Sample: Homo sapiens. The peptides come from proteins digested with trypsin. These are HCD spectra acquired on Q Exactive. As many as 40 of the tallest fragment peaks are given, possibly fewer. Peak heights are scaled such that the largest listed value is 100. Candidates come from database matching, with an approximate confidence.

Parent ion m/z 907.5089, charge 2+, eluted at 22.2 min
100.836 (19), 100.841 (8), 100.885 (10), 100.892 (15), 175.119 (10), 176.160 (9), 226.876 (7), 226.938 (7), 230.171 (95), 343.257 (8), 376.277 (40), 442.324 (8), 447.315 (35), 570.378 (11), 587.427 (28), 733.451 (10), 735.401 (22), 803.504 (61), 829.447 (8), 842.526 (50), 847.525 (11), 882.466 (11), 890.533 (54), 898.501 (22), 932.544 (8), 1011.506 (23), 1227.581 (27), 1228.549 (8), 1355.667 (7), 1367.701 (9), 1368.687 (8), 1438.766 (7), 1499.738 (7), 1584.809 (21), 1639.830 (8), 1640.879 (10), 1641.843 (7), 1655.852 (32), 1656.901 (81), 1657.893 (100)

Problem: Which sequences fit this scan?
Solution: [+229.1629]-K[+229.1629]TDEFC[+57.0215]QAK[+229.1629] [near certain]

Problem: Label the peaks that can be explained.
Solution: y1 (376.277), y2 (447.315), y4 (735.401), y5 (882.466), y6 (1011.506), y8 (1227.581), b1 (587.427), b3 (803.504), b4 (932.544), b7 (1367.701), b8 (1438.766), prec-H2O²⁺ (898.501), cleaved tag (230.171)

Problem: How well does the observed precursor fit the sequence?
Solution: The deviation from the calculated m/z of 907.5079 is +1.1 ppm.

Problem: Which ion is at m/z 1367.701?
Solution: The ion at m/z 1367.701 is b7, corresponding to the first 7 residues (KTDEFCQ), charge 1+.

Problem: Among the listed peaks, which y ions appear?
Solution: y1, y2, y4, y5, y6 and y8.